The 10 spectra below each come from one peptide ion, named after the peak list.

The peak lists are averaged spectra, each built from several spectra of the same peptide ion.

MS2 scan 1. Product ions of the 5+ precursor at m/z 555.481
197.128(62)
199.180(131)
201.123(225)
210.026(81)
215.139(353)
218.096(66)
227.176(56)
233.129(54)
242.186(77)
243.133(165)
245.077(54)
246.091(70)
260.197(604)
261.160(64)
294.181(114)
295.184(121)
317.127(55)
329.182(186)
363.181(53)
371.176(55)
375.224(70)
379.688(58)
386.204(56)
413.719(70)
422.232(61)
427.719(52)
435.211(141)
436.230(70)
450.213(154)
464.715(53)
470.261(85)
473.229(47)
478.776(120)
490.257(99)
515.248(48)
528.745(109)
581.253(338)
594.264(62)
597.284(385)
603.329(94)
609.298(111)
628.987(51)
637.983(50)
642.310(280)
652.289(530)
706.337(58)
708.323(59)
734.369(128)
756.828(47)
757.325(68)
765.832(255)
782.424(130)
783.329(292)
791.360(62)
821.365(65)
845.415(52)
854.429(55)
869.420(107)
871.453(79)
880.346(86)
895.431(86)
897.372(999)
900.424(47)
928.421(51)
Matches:
#1 KAEGKEDLIPMRPDHGHQMLDDLK 0.99
Modifications: none | Theoretical neutral mass: 2772.3687 Da | Intensity explained: 27% | Cleavages seen: 12 of 23 | Protein: Mannonate dehydratase (uxuA, P24215) | Species: Escherichia coli
Peaks accounted for: 242.186 y2-H2O; 260.197 y2; 329.182 b3; 371.176 b7-NH3^2; 375.224 y3; 379.688 b7^2; 386.204 b4; 427.719 b8-NH3^2; 436.230 b8^2; 473.229 y4-NH3; 490.257 y4; 597.284 y10^2; 603.329 y5; 637.983 b17^3; 734.369 y6; 845.415 y7-NH3; 854.429 b8-NH3; 871.453 b8; 895.431 y15^2

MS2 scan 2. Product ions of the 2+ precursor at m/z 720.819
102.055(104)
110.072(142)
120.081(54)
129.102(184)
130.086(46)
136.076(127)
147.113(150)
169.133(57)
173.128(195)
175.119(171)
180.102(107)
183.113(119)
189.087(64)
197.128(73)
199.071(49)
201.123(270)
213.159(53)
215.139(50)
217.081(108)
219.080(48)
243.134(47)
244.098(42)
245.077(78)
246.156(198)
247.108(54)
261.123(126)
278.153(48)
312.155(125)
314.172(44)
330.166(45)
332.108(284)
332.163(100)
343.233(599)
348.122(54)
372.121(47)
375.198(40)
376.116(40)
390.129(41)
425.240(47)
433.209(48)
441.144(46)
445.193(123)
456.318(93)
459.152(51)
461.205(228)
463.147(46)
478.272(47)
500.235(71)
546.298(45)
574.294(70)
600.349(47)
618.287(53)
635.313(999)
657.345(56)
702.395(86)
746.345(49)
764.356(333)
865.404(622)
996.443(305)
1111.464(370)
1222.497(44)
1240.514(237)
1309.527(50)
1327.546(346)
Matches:
#1 ISEDMTEPYEAR 0.99
Modifications: none | Theoretical neutral mass: 1439.6239 Da | Intensity explained: 70% | Cleavages seen: 10 of 11 | Protein: Toxin-antitoxin biofilm protein TabA (tabA, P0AF96) | Species: Escherichia coli
Peaks accounted for: 102.055 immonium E; 136.076 immonium Y; 173.128 a2; 175.119 y1; 183.113 b2-H2O; 189.087 internal SE-CO; 199.071 internal SE-H2O; 201.123 b2; 217.081 internal SE; 245.077 internal ED; 246.156 y2; 261.123 internal PY; 312.155 b3-H2O; 330.166 b3; 332.108 internal SED; 348.122 internal DMT; 375.198 y3; 376.116 internal EDM; 433.209 y7^2; 445.193 b4; 461.205 internal PYEA; 463.147 internal SEDM; 618.287 y5-NH3; 635.313 y5; 746.345 y6-H2O; 764.356 y6; 865.404 y7; 996.443 y8; 1111.464 y9; 1222.497 y10-H2O; 1240.514 y10; 1309.527 y11-H2O; 1327.546 y11

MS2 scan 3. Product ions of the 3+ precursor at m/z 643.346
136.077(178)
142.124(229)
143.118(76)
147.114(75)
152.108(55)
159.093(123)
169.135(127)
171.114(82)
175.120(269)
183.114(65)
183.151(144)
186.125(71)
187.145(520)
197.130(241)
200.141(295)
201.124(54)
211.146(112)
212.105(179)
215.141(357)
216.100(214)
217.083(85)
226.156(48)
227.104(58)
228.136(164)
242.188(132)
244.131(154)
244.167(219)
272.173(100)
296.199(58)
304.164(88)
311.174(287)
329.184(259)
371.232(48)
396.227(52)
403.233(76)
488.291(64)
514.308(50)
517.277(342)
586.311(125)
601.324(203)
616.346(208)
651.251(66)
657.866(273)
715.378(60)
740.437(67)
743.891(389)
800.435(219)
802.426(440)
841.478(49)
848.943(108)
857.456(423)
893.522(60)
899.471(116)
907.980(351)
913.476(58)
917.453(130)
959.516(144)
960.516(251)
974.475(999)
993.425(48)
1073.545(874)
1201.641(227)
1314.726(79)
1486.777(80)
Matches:
#1 ITNLGDLKVGDWVNVER 0.99
Modifications: none | Theoretical neutral mass: 1927.0163 Da | Intensity explained: 73% | Cleavages seen: 16 of 16 | Protein: Riboflavin synthase (ribC, P0AFU8) | Species: Escherichia coli
Peaks accounted for: 143.118 internal LG-CO; 159.093 immonium W; 171.114 internal LG; 175.120 y1; 187.145 a2; 197.130 b2-H2O; 200.141 internal NL-CO; 215.141 b2; 216.100 internal TN; 228.136 internal NL; 242.188 internal LK; 304.164 y2; 311.174 b3-H2O; 329.184 b3; 403.233 y3; 517.277 y4; 601.324 y10^2; 616.346 y5; 657.866 y11^2; 715.378 y12^2; 743.891 y13^2; 800.435 y14^2; 802.426 y6; 848.943 y15-NH3^2; 857.456 y15^2; 907.980 y16^2; 917.453 y7; 974.475 y8; 1073.545 y9; 1201.641 y10; 1314.726 y11; 1486.777 y13

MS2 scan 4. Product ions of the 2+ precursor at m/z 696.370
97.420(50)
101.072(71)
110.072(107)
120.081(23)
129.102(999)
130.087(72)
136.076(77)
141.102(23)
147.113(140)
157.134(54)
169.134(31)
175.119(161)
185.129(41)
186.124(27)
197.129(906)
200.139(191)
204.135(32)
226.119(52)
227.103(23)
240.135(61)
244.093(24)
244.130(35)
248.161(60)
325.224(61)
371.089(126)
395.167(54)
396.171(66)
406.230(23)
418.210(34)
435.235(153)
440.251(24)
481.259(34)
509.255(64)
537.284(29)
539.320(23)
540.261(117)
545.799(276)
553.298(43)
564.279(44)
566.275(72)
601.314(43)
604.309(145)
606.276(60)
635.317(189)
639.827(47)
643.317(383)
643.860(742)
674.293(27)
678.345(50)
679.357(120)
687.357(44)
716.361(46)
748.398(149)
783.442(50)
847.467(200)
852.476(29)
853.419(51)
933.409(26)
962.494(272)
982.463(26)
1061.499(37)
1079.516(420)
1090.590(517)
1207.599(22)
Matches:
#1 IAKPEHYFSATK 0.99
Modifications: none | Theoretical neutral mass: 1390.7245 Da | Intensity explained: 32% | Cleavages seen: 10 of 11 | Protein: Pyridoxal kinase PdxY (pdxY, P77150) | Species: Escherichia coli
Peaks accounted for: 110.072 immonium H; 120.081 immonium F; 129.102 y1-H2O; 130.087 y1-NH3; 136.076 immonium Y; 147.113 y1; 157.134 a2; 185.129 b2; 248.161 y2; 406.230 y4; 418.210 y7-H2O^2; 539.320 b5; 540.261 y9^2; 553.298 y5; 564.279 b10-NH3^2; 604.309 y10^2; 639.827 y11^2; 674.293 internal PEHYF; 716.361 y6; 853.419 y7; 982.463 y8; 1061.499 y9-H2O; 1079.516 y9

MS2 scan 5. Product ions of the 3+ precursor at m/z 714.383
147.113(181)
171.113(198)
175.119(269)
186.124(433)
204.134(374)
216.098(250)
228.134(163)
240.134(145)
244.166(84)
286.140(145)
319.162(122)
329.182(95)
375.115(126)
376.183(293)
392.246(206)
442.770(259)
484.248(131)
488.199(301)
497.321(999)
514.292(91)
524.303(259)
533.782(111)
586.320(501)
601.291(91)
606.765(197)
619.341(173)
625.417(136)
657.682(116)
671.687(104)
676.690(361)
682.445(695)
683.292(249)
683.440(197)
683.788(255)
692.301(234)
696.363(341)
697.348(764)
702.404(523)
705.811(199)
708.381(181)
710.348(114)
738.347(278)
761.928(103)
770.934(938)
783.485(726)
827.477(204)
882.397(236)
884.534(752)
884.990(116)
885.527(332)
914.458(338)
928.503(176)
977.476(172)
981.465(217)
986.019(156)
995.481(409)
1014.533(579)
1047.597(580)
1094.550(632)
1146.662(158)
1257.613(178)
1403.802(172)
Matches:
#1 IGDSDIHGSLVYTTGKPRPK 0.99
Modifications: none | Theoretical neutral mass: 2140.1277 Da | Intensity explained: 65% | Cleavages seen: 16 of 19 | Protein: AsmA family protein YhjG (yhjG, P37645) | Species: Escherichia coli
Peaks accounted for: 147.113 y1; 171.113 b2; 186.124 internal GK; 244.166 y2; 286.140 b3; 375.115 internal GDSD; 392.246 y7^2; 442.770 y8^2; 488.199 b5; 497.321 y4; 524.303 y9^2; 619.341 y17^3; 625.417 y5; 657.682 y18^3; 676.690 y19^3; 702.404 y13^2; 708.381 precursor-H2O^3; 710.348 a7; 738.347 b7; 761.928 y14-H2O^2; 770.934 y14^2; 783.485 y7; 827.477 y15^2; 882.397 b9; 884.534 y8; 884.990 y16^2; 885.527 y8 isotope; 928.503 y17^2; 977.476 b10-H2O; 986.019 y18^2; 995.481 b10; 1014.533 y19^2; 1047.597 y9; 1094.550 b11; 1146.662 y10; 1257.613 b12; 1403.802 y13

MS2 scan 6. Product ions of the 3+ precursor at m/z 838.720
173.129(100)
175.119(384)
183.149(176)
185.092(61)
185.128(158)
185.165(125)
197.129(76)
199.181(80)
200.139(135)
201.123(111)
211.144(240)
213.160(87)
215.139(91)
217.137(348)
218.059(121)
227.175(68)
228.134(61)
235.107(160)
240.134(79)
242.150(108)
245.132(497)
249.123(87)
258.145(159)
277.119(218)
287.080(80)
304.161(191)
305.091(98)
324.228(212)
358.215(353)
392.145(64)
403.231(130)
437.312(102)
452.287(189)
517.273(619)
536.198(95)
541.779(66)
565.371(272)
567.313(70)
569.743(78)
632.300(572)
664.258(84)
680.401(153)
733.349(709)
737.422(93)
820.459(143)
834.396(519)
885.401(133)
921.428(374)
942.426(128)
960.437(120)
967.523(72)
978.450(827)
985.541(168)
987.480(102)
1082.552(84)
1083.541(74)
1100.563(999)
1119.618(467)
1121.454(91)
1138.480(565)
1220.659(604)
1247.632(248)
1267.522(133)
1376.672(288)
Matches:
#1 IPLLQN[Deamidated]GTFDFEC[Carbamidomethyl]GSTTN[Deamidated]NVER 0.95
#2 IPLLQN[Deamidated]GTFDFEC[Carbamidomethyl]GSTTNN[Deamidated]VER 0.05
Modifications: deamidation on N6, carbamidomethylation on C13 and deamidation on N18 | Theoretical neutral mass: 2513.1380 Da | Intensity explained: 70% | Cleavages seen: 19 of 21 | Protein: Glutamate/aspartate import solute-binding protein (gltI, P37902) | Species: Escherichia coli
Peaks accounted for under the best match: 175.119 y1; 183.149 a2; 199.181 internal LL-CO; 211.144 b2; 218.059 internal C[Carbamidomethyl]G; 227.175 internal LL; 242.150 internal LQ; 249.123 internal TF; 277.119 internal FE; 287.080 internal C[Carbamidomethyl]GS-H2O; 304.161 y2; 305.091 internal C[Carbamidomethyl]GS; 324.228 b3; 392.145 internal DFE; 403.231 y3; 437.312 b4; 452.287 internal PLLQ; 517.273 y4; 565.371 b5; 567.313 internal PLLQN[Deamidated]; 569.743 y10^2; 632.300 y5; 680.401 b6; 733.349 y6; 737.422 b7; 820.459 b8-H2O; 834.396 y7; 921.428 y8; 960.437 y9-H2O; 967.523 b9-H2O; 978.450 y9; 985.541 b9; 1082.552 b10-H2O; 1083.541 b10-NH3; 1100.563 b10; 1121.454 y10-NH3; 1138.480 y10; 1247.632 b11; 1267.522 y11; 1376.672 b12

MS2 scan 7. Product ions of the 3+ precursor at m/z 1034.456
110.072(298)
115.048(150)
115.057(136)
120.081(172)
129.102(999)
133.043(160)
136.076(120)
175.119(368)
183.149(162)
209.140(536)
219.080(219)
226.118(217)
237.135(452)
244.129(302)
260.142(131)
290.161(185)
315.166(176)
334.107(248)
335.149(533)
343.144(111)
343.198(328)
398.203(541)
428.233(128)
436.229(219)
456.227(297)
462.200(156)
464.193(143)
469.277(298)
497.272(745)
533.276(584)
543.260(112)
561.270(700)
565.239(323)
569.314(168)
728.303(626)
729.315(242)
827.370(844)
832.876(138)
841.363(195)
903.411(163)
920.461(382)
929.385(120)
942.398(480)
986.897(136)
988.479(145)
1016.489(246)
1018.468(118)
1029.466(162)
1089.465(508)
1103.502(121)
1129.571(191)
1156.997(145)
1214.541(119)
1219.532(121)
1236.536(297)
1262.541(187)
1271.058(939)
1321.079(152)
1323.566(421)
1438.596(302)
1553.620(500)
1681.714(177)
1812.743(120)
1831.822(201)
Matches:
#1 KDAM[Oxidation]VPMGGLLC[Carbamidomethyl]MKDDSFFDVYTEC[Carbamidomethyl]R 0.99
Modifications: oxidation on M4, carbamidomethylation on C12 and carbamidomethylation on C25 | Theoretical neutral mass: 3100.3473 Da | Intensity explained: 71% | Cleavages seen: 22 of 25 | Protein: Tryptophanase (tnaA, P0A853) | Species: Escherichia coli
Peaks accounted for: 115.048 internal GG; 120.081 immonium F; 133.043 immonium C(cam); 136.076 immonium Y; 175.119 y1; 219.080 internal AM[Oxidation]; 226.118 b2-H2O; 244.129 b2; 260.142 internal MK; 315.166 b3; 334.107 internal DAM[Oxidation]; 335.149 y2; 343.144 internal PMGG; 398.203 b4-CH4SO; 456.227 internal PMGGL; 462.200 b4; 464.193 y3; 497.272 b5-CH4SO; 533.276 a5; 543.260 b5-H2O; 561.270 b5; 565.239 y4; 569.314 internal PMGGLL; 728.303 y5; 729.315 y5 isotope; 827.370 y6; 841.363 y13^2; 903.411 b9; 942.398 y7; 986.897 y15^2; 1016.489 b10; 1089.465 y8; 1129.571 b11; 1156.997 y19^2; 1236.536 y9; 1262.541 y21-NH3^2; 1271.058 y21^2; 1323.566 y10; 1438.596 y11; 1553.620 y12; 1681.714 y13; 1812.743 y14

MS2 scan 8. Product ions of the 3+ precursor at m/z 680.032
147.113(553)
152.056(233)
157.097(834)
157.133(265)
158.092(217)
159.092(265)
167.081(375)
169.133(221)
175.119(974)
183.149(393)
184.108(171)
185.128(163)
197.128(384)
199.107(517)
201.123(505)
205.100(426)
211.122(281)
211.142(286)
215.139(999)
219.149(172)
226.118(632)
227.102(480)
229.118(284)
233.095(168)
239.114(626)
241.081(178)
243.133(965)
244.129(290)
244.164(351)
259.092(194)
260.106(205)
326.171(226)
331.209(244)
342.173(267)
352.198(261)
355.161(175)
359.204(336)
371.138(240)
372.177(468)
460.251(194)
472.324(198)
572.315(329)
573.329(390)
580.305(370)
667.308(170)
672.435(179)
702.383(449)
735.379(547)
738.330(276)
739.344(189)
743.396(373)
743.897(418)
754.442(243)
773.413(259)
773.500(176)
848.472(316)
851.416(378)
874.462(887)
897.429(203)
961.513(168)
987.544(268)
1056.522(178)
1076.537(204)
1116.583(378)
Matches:
#1 KDQLLGVIDPEQAENQIK 0.90
Modifications: none | Theoretical neutral mass: 2037.0742 Da | Intensity explained: 20% | Cleavages seen: 7 of 17 | Protein: Macrolide export protein MacA (macA, P75830) | Species: Escherichia coli
Peaks accounted for: 147.113 y1; 226.118 b2-H2O; 227.102 b2-NH3; 243.133 b4^2; 244.129 b2; 355.161 b3-NH3; 372.177 b3; 702.383 y6; 754.442 b7; 1056.522 y9

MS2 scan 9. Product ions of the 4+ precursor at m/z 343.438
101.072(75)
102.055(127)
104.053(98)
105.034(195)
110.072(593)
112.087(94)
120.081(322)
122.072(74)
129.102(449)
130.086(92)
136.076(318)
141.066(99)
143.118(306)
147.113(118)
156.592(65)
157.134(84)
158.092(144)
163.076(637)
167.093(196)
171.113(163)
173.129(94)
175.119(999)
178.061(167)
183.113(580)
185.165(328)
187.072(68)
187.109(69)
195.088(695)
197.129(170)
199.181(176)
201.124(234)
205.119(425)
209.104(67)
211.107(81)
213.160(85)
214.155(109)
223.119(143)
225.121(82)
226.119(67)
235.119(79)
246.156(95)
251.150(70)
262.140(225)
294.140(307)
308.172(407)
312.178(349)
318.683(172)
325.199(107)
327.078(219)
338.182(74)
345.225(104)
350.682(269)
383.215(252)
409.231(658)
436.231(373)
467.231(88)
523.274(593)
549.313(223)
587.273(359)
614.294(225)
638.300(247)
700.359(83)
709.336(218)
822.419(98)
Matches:
#1 IGHLQIADNPHR 0.99
Modifications: none | Theoretical neutral mass: 1369.7215 Da | Intensity explained: 43% | Cleavages seen: 9 of 11 | Protein: Hydroxypyruvate isomerase (hyi, P30147) | Species: Escherichia coli
Peaks accounted for: 101.072 immonium Q; 110.072 immonium H; 112.087 immonium R-NH3; 143.118 a2; 156.592 y2^2; 158.092 y1-NH3; 171.113 b2; 175.119 y1; 205.119 y3^2; 262.140 y4^2; 308.172 b3; 312.178 y2; 409.231 y3; 436.231 internal GHLQ; 467.231 y8-NH3^2; 523.274 y4; 549.313 b5; 638.300 y5; 709.336 y6; 822.419 y7

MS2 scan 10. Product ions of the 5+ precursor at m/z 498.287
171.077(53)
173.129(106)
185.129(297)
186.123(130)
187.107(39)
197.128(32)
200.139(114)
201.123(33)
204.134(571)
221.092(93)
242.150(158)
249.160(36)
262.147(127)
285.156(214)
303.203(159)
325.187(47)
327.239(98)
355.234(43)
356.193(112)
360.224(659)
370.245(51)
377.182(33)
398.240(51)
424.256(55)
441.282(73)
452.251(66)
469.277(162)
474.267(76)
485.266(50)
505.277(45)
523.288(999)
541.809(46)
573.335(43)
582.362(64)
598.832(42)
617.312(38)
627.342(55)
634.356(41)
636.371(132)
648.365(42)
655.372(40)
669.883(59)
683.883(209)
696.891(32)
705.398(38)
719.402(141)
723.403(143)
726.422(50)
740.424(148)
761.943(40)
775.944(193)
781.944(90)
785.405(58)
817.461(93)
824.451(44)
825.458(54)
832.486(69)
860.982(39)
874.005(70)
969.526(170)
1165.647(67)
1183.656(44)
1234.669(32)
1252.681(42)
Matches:
#1 IAGINIPDHKHAVIALTSIYGVGK 0.99
Modifications: none | Theoretical neutral mass: 2486.4009 Da | Intensity explained: 75% | Cleavages seen: 16 of 23 | Protein: Small ribosomal subunit protein uS13 (rpsM, P0A7S9) | Species: Escherichia coli
Peaks accounted for: 173.129 internal SI-CO; 185.129 b2; 186.123 y2-H2O; 187.107 y2-NH3; 201.123 internal SI; 204.134 y2; 221.092 internal YG; 242.150 b3; 262.147 y5^2; 285.156 internal GIN; 303.203 y3; 325.187 internal NIP; 327.239 a4; 355.234 b4; 356.193 internal AGIN; 360.224 y4; 377.182 internal YGVG; 398.240 internal GINI; 441.282 a5; 452.251 b5-NH3; 469.277 b5; 523.288 y5; 582.362 b6; 598.832 b11^2; 636.371 y6; 683.883 b13^2; 705.398 y7-H2O; 723.403 y7; 740.424 b14^2; 775.944 b15^2; 824.451 y8; 832.486 b16^2; 874.005 b17-H2O^2

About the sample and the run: The sample derives from Escherichia coli. Frag. method: HCD.